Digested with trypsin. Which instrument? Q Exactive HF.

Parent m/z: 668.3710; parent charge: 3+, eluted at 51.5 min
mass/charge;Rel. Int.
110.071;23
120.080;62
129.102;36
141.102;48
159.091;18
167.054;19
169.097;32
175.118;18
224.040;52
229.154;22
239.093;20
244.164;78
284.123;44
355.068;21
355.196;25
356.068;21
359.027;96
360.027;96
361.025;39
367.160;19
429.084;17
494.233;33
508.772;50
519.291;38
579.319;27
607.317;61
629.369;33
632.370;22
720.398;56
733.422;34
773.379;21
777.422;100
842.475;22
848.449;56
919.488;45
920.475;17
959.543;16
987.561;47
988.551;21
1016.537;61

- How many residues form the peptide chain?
  A total of 19 residues.

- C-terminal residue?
  Lysine, i.e. K.

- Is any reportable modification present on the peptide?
  The answer is no.

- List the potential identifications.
  ADGIHLIGPLPADTLFQPK (99%)

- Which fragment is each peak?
  777.42 b8; 244.16 y2; 120.08 F immonium; 1016.54 y9; 607.32 b6; 848.45 y7; 720.40 b7; 508.77 y9++; 141.10 PA-CO internal; 987.56 b10; 919.49 y8; 284.12 PAD internal; 519.29 y4; 129.10 y1-H2O; 733.42 y6; 494.23 b5; 169.10 PA internal; 579.32 a6; 355.20 y3-NH3; 110.07 H immonium; 632.37 y5; 920.48 b18-NH3++